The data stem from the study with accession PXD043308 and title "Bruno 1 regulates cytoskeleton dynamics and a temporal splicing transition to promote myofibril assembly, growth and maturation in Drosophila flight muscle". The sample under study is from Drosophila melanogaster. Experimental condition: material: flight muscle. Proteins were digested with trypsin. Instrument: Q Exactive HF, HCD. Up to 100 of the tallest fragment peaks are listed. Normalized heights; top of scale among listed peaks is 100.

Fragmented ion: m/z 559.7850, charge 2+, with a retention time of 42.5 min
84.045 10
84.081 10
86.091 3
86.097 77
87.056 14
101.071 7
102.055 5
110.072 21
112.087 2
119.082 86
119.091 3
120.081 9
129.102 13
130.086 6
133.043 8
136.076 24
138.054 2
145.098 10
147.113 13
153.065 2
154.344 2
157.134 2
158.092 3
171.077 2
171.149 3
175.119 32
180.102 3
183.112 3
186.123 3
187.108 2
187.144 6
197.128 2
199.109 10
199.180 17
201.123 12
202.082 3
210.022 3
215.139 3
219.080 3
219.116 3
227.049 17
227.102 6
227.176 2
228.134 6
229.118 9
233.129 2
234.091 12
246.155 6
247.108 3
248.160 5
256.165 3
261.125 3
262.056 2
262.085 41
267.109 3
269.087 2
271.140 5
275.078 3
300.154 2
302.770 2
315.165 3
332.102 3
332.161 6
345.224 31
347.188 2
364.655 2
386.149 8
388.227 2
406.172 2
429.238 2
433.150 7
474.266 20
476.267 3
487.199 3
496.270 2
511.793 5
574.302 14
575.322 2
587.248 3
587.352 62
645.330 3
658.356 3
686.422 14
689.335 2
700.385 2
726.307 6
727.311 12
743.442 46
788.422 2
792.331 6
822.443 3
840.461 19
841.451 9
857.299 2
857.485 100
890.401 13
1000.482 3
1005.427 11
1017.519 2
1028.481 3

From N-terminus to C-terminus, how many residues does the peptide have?
10 residues in total.

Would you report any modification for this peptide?
Yes, carbamidomethylation on C2.

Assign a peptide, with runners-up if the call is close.
TC[+57.0215]NGVLEGIR
Confidence in the match: secure, 99%
Could also be: none in contention

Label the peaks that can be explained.
immonium E-H2O (84.05); immonium L/I (86.10); immonium N (87.06); immonium E (102.06); immonium R-NH3 (112.09); immonium C(cam) (133.04); y1-NH3 (158.09); y1 (175.12); a2 (234.09); b2 (262.09); int NGV (271.14); int LEG (300.15); int C[+57.0215]NG (332.10); y3 (345.22); b4 (433.15); y4 (474.27); y5 (587.35); y6 (686.42); y7 (743.44); y8-NH3 (840.46); y8 (857.49); y9-NH3 (1000.48); y9 (1017.52)

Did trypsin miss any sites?
Missed sites: 0.

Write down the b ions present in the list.
b2 and b4.

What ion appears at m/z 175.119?
You are looking at y1 at m/z 175.119, which corresponds to the last residue (R), charge 1+.